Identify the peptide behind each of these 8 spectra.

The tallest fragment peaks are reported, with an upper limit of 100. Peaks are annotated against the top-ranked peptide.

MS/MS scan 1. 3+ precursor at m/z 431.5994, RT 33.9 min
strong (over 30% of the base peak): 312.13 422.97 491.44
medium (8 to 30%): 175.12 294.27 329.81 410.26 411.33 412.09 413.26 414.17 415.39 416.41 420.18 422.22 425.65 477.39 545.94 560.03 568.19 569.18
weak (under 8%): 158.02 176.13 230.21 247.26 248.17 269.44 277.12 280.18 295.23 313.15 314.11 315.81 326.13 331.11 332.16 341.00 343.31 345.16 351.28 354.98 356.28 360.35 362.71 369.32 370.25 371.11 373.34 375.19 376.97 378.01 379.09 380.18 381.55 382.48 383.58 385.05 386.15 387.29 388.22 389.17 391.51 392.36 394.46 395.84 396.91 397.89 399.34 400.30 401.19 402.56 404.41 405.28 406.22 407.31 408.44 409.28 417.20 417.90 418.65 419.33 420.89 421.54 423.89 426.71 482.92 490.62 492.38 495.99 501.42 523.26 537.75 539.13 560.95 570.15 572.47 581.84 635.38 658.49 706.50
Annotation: 175.12 y1 +R, 312.13 y2 +H, 635.38 y5 +PPE, 658.49 b2 +[TMT6plex]-K[TMT6plex]A, 329.81 b2(2+), 491.44 b5(2+) +PPE, 560.03 b6(2+) +H, 294.27 b1(2+) or y2-H2O, 425.65 precursor-H2O(3+)
Sequences that fit:
* [TMT6plex]-K[TMT6plex]APPEHR (confidence 98%)

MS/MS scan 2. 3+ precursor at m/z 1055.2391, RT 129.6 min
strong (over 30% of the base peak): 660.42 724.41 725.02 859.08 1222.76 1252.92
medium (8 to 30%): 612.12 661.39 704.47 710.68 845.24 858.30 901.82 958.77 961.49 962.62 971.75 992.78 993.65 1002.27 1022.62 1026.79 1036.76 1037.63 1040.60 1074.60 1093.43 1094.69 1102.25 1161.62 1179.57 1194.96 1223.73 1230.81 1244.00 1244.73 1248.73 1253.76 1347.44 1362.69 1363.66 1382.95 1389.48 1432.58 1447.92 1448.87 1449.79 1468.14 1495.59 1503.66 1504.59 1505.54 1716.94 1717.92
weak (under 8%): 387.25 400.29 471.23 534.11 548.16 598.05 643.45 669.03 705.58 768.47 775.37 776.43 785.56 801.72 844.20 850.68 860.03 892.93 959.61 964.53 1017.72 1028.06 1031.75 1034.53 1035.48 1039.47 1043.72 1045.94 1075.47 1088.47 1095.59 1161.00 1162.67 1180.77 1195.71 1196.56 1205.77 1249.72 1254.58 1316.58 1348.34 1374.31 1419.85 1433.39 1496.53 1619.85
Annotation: 387.25 y3 +VLR, 660.42 y6 +GSE, 775.37 y7 +D, 961.49 y8 +W, 1074.60 y9 +I, 1161.62 y10 +S, 1248.73 y11 +S, 1362.69 y12 +N, 1619.85 y15 +GSL, 1716.94 y16 +P, 859.08 y16(2+), 971.75 y18(2+) +PQ, 1382.95 y25(2+), 1432.58 y26(2+) +V, 400.29 b2 +[TMT6plex]-AV, 785.56 b5 +QTR, 1094.69 b8 +PVL, 1222.76 b9 +Q, 612.12 b9(2+), 1447.92 b11 +PQ, 724.41 b11(2+), 845.24 b14(2+) +PGS, 901.82 b15(2+) +L, 958.77 b16(2+) +N, 1002.27 b17(2+) +S, 1102.25 b19(2+) +SI, 1252.92 b21(2+) +WD, 1389.48 b24(2+) +GSE, 1495.59 b26(2+) +VL, 643.45 y6-NH3, 1026.79 y19-H2O(2+), 768.47 b5-NH3, 964.53 b7-NH3, 1205.77 b9-NH3, 1036.76 b18-H2O(2+), 661.39 y6 M+1, 962.62 y8 M+1, 1075.47 y9 M+1, 1095.59 b8 M+1, 1162.67 y10 M+1, 1223.73 b9 M+1, 1249.72 y11 M+1, 1363.66 y12 M+1, 1448.87 b11 M+1, 1717.92 y16 M+1
Sequences that fit:
* [TMT6plex]-AVQTRPVLQPQPGSLNSSIWDGSEVLR (confidence 99%)

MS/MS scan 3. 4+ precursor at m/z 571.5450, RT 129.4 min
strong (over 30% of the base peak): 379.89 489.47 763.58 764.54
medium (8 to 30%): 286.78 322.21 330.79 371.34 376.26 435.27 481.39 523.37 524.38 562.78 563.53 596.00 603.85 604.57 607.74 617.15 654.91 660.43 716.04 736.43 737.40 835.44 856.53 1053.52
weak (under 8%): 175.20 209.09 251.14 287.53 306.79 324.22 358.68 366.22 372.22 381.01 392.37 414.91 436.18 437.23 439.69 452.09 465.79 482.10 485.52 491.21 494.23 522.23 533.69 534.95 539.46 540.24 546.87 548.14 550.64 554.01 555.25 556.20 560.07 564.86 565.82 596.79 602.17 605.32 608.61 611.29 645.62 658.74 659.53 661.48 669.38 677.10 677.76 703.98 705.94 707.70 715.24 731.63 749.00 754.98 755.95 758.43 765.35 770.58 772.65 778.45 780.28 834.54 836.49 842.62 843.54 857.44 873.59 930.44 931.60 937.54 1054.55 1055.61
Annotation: 175.20 y1 +R, 322.21 y2 +F, 435.27 y3 +L, 286.78 y4(2+) +H, 758.43 y5 +W, 379.89 y5(2+), 930.44 y7 +GD, 465.79 y7(2+), 539.46 y8(2+) +F, 523.37 y12(3+), 481.39 b4(2+), 603.85 b6(2+) +MN, 763.58 b9(2+) +FGD, 856.53 b10(2+) +W, 617.15 b11(3+) +H, 654.91 b12(3+) +L, 436.18 y3 M+1, 931.60 y7 M+1
Sequences that fit:
* [TMT6plex]-K[TMT6plex]EMNMNFGDWHLFR (confidence 99%)

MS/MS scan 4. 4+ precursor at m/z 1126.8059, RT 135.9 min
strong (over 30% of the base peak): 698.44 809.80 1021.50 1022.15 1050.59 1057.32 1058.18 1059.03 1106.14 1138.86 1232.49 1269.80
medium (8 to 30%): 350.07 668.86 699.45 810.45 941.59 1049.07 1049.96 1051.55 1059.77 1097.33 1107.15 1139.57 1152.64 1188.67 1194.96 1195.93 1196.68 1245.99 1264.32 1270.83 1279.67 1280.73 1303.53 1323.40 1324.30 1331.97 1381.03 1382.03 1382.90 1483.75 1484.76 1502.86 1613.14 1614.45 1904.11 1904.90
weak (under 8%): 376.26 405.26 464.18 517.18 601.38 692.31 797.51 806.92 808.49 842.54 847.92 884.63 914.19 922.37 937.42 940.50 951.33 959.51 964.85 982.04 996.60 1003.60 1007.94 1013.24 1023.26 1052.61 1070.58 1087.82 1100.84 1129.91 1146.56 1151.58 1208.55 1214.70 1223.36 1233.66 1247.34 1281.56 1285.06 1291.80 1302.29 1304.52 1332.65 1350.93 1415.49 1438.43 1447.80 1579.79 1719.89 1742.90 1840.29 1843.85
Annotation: 376.26 y1 +K[TMT6plex], 601.38 y3 +PQ, 698.44 y4 +P, 350.07 y4(2+), 940.50 y6 +NQ, 1021.50 y15(2+), 1138.86 y17(2+) +YA, 1194.96 y18(2+) +L, 1245.99 y19(2+) +T, 1303.53 y20(2+) +D, 1331.97 y21(2+) +G, 1152.64 y28(3+), 464.18 b2 +[TMT6plex]-AY, 937.42 b6, 1050.59 b7 +I, 1151.58 b8 +T, 1279.67 b9 +Q, 668.86 b10(2+) +G, 1483.75 b11 +F, 1196.68 b19(2+), 1232.49 b20(2+) +A, 1904.11 b31(2+), 1291.80 y9-H2O, 1106.14 b18-H2O(2+), 1057.32 y16(2+) or y25(3+), 1051.55 b7 M+1
Sequences that fit:
* [TMT6plex]-AYSQEEITQGFEETGDTLYAPYSTHFQLQNQPPQK[TMT6plex] (confidence 99%)

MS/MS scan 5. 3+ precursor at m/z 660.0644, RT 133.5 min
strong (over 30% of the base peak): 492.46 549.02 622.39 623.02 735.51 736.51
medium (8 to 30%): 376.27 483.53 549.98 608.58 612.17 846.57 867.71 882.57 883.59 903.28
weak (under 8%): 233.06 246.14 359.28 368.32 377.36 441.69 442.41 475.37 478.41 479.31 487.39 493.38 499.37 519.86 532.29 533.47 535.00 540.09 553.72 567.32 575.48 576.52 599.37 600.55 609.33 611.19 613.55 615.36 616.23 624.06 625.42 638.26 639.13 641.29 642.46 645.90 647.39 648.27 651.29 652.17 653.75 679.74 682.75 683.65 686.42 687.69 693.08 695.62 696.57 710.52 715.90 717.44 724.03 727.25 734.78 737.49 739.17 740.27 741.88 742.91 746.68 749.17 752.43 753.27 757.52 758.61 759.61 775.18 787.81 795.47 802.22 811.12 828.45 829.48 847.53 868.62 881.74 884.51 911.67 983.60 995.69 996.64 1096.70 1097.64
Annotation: 376.27 y1 +K[TMT6plex], 475.37 y2 +V, 735.51 y4 +PY, 882.57 y5 +F, 995.69 y6 +L, 846.57 b6, 983.60 b7 +H, 492.46 b7(2+), 1096.70 b8 +L, 549.02 b8(2+), 622.39 b9(2+) +F, 752.43 b11(2+) +PY, 483.53 b7-H2O(2+), 377.36 y1 M+1, 736.51 y4 M+1, 847.53 b6 M+1, 883.59 y5 M+1, 996.64 y6 M+1, 1097.64 b8 M+1
Sequences that fit:
* [TMT6plex]-TILTTSHLFPYVK[TMT6plex] (confidence 99%)

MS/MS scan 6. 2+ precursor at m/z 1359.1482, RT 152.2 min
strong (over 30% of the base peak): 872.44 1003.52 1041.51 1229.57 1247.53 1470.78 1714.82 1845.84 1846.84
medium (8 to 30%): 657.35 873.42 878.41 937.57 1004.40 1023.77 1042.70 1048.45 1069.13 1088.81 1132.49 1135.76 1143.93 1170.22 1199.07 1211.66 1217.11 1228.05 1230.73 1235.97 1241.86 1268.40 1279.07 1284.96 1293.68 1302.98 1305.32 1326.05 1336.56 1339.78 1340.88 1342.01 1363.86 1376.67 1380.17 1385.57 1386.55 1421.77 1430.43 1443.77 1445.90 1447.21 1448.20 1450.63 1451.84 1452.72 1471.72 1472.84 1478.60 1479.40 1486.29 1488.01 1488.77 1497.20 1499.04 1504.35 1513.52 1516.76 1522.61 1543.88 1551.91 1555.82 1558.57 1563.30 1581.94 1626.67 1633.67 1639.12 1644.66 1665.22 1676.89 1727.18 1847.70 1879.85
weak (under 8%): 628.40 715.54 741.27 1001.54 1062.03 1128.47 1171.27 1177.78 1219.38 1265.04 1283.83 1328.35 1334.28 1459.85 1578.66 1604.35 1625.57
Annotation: 872.44 y8, 1003.52 y9 +M, 1132.49 y10 +E, 1247.53 y11 +D, 1488.77 y13 +QI, 1676.89 y15 +ST, 715.54 b4, 878.41 b5 +Y, 1041.51 b6 +Y, 1128.47 b7 +S, 1229.57 b8 +T, 1470.78 b10 +QI, 1714.82 b12 +DE, 1845.84 b13 +M, 1211.66 b8-H2O, 873.42 y8 M+1, 1004.40 y9 M+1, 1042.70 b6 M+1, 1230.73 b8 M+1, 1846.84 b13 M+1
Sequences that fit:
* [TMT6plex]-DIEQYYSTQIDEMPMNVADLI (confidence 90%)

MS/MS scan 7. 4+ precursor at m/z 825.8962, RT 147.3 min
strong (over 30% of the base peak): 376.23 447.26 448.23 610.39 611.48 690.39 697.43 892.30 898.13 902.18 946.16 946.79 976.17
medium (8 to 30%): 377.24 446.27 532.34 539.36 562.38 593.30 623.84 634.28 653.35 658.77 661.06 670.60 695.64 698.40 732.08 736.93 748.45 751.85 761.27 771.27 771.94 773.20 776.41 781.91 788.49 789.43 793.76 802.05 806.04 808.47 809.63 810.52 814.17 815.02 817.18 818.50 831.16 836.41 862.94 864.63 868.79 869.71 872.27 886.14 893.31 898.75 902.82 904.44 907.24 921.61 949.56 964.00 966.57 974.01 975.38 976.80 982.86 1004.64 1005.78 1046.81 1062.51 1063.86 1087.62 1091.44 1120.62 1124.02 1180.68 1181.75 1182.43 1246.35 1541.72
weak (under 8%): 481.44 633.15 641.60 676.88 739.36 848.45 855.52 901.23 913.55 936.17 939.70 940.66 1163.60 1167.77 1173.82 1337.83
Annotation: 376.23 y1 +K[TMT6plex], 447.26 y2 +A, 610.39 y3 +Y, 697.43 y4 +S, 810.52 y5 +L, 939.70 y6 +E, 949.56 b6, 1062.51 b7 +I, 1163.60 b8 +T, 1541.72 b11 +C[Carbamidomethyl]FA, 902.18 b13(2+) +NF, 966.57 b14(2+) +E, 1181.75 b18(2+), 1246.35 b19(2+) +E, 593.30 a3, 448.23 y2 M+1, 698.40 y4 M+1
Sequences that fit:
* [TMT6plex]-FDENDVITC[Carbamidomethyl]FANFESDEVELSYAK[TMT6plex] (confidence 99%)

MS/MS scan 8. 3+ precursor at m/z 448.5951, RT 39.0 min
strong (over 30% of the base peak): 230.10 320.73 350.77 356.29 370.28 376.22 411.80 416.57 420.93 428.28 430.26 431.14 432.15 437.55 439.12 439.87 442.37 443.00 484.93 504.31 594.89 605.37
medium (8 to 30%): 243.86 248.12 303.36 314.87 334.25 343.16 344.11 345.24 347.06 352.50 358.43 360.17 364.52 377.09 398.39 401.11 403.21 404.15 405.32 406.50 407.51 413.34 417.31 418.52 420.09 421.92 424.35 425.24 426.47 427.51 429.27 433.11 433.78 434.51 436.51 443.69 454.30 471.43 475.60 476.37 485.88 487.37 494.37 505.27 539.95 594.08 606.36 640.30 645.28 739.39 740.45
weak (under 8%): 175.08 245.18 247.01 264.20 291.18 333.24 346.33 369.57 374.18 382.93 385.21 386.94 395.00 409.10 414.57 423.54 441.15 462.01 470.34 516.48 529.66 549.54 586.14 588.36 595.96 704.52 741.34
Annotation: 376.22 y1 +K[TMT6plex], 504.31 y2 +Q, 605.37 y3 +T, 704.52 y4 +V, 417.31 y5(2+) +E, 454.30 b2 +[TMT6plex]-SH, 640.30 b4 +GE, 320.73 b4(2+), 739.39 b5 +V, 370.28 b5(2+), 420.93 b6(2+) +T, 484.93 b7(2+) +Q, 588.36 y3-NH3, 377.09 y1 M+1, 505.27 y2 M+1, 606.36 y3 M+1, 740.45 b5 M+1
Sequences that fit:
* [TMT6plex]-SHGEVTQK[TMT6plex] (confidence 98%)

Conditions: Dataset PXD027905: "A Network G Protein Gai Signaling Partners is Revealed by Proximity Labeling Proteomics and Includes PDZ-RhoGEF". Sampled organism(s): Homo sapiens. The study used BioID2 proximity labeling in intact cells to find proteins that selectively interact with the GTP-bound (active) form of Gαi1. Biotinylated proteins from cells expressing BioID2-tagged Gαi1 constructs, including a constitutively active mutant, were compared by TMT 10-plex quantitative proteomics. All conditions are multiplexed in one pooled, fractionated sample. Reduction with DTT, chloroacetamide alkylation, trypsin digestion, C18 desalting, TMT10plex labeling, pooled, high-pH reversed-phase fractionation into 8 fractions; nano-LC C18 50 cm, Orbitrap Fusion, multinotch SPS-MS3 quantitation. Enzymatic digestion was performed using trypsin. The measurements used Orbitrap Fusion as the mass spectrometer and CID for fragmentation. Fragment tolerance: 0.5 m/z.